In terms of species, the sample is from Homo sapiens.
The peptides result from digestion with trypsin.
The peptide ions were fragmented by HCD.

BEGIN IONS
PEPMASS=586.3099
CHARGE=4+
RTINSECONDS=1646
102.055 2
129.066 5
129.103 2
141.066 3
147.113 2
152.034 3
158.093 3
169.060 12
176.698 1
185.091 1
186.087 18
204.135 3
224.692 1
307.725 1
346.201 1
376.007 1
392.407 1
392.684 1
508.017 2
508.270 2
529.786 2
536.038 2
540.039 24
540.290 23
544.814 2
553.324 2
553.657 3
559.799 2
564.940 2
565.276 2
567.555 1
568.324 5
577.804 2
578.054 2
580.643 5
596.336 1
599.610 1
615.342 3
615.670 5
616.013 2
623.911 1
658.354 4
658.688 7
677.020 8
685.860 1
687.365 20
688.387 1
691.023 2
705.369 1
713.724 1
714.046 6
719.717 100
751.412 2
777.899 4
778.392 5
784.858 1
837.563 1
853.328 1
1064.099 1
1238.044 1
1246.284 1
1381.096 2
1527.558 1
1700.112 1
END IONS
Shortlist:
1. GQPSEGESRNVLTESARIARGK	fairly confident, 90%
Modified residues: none
Elemental formula: C95H164N34O35
Matched intensity: 71%
Precursor neutral mass: 2341.210 Da
Residues whose order the peaks leave open: G1-Q2, S8-L12, T13-R20
Identified fragments: 147.11: y1, 204.14: y2, 544.81: y10^2+, 553.32: y15^3+, 596.34: y16^3+, 615.34: y17^3+, 658.35: y18^3+, 687.37: y19^3+, 719.72: y20^3+, 540.04: y20^4+, 186.09: b2, 129.10: y1-H2O, 169.06: b2-NH3, 158.09: a2, 185.09: internal PS, 102.06: immonium E, 540.29: y20^4+ M+1, 553.66: y15^3+ M+1, 658.69: y18^3+ M+1